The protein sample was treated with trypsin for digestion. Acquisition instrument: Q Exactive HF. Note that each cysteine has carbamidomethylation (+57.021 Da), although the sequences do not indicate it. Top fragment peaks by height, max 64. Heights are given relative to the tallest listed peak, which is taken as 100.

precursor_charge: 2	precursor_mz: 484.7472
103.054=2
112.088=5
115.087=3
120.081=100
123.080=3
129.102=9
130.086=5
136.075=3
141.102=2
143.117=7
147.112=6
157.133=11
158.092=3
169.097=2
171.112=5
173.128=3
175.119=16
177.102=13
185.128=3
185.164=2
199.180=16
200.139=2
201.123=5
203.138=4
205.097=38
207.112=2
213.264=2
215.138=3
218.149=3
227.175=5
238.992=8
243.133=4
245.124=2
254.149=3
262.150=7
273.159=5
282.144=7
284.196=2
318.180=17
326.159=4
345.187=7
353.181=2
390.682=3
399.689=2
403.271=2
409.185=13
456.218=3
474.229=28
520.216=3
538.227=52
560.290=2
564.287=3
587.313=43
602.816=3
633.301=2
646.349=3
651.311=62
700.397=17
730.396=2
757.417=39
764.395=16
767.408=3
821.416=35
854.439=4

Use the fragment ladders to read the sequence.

The precursor sits at m/z 484.7472 with charge 2+, so the neutral mass is 967.480 Da.

Take water plus a proton (19.018) as the start and read the y series from the C-terminus:
y1 175.119: +156.101 = R
y2 262.150: +87.031 = S
y3 409.185: +147.035 = M(+15.99)
y4 538.227: +129.042 = E
y5 651.311: +113.084 = L/I
y6 764.395: +113.084 = L/I
y7 821.416: +57.021 = G
Taking the last y ion from MH+ leaves 147.07 = F

b ladder from the N-terminus, baseline proton = 1.007:
b2 205.097: +204.090 = perhaps F + G (order unknown)
b3 318.180: +113.083 = L/I

Match: FGLLEM[Oxidation]SR, calculated mass 967.480 Da. The mass differences alone cannot distinguish L from I.

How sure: secure, 99%
Peak labels:
y1 +R	175.119
y2 +S	262.150
y3 +M[Oxidation]	409.185
y4 +E	538.227
y5 +L	651.311
y5++	326.159
y6 +L	764.395
y7 +G	821.416
b2 +FG	205.097
b3 +L	318.180
y1-NH3	158.092
y2-NH3	245.124
y3-CH4SO	345.187
y4-CH4SO	474.229
y4-H2O	520.216
y5-CH4SO	587.313
y5-H2O	633.301
y6-CH4SO	700.397
y7-CH4SO	757.417
a2	177.102
int GL-CO	143.117
int GL	171.112
int LL-CO	199.180
int LE-CO	215.138
int LL	227.175
int LE	243.133
int GLL	284.196
imm. R-NH3	112.088
imm. F	120.081